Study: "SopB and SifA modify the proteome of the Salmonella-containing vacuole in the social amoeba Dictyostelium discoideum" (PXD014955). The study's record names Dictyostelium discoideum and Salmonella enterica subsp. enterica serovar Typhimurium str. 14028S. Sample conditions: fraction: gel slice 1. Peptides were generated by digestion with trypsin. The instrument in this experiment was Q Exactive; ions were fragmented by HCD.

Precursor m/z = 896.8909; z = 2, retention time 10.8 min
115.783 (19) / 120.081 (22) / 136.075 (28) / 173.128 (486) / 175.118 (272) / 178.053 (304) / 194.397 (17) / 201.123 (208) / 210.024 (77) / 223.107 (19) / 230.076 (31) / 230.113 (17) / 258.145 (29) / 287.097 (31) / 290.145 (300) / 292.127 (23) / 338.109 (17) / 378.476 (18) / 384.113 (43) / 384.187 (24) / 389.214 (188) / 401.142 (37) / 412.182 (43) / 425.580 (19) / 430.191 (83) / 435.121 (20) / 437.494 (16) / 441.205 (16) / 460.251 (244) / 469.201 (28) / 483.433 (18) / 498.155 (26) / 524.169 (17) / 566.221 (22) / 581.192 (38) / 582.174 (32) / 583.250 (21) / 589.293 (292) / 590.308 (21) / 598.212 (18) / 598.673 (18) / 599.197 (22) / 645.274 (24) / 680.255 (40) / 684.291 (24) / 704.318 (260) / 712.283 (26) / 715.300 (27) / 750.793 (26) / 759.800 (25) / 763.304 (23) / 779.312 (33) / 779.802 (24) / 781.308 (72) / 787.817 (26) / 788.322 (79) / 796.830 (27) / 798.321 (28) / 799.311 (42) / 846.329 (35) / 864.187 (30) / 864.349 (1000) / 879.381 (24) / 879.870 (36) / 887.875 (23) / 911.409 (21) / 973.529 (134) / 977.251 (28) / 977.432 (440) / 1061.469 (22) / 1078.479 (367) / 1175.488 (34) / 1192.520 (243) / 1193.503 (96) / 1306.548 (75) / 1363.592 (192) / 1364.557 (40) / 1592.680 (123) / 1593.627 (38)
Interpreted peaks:
| m/z | ion |
|---|---|
| 175.118 | y1 +R |
| 290.145 | y2 +D |
| 389.214 | y3 +V |
| 460.251 | y4 +A |
| 589.293 | y5 +E |
| 704.318 | y6 +D |
| 864.349 | y7 +C(cam) |
| 977.432 | y8 +I |
| 1078.479 | y9 +T |
| 1192.520 | y10 +N |
| 1363.592 | y12 +GN |
| 796.830 | y15(2+) +GGD |
| 201.123 | b2 +SL |
| 258.145 | b3 +G |
| 430.191 | b5 +GD |
| 715.300 | b8 +GNN |
| 1175.488 | y10-NH3 |
| 645.274 | y11-NH3(2+) |
| 759.800 | y14-NH3(2+) |
| 788.322 | y15-NH3(2+) |
| 412.182 | b5-H2O |
| 469.201 | b6-H2O |
| 583.250 | b7-H2O |
| 799.311 | b9-NH3 |
| 911.409 | b10-H2O |
| 173.128 | a2 |
| 887.875 | precursor-H2O(2+) |
| 230.076 | internal-GGD |
| 287.097 | internal-DGN |
| 401.142 | internal-DGNN |
Likeliest peptide: SLGGDGNNTIC(cam)DEAVDR
Certainty: secure, 99%
Not ruled out: none found
Mods: carbamidomethylation on C11; Theoretical neutral mass: 1791.7694 Da; Mass error: -1.2 ppm; Intensity explained: 72%; Taxon: Dictyostelium discoideum; Measured neutral mass: 1791.767 Da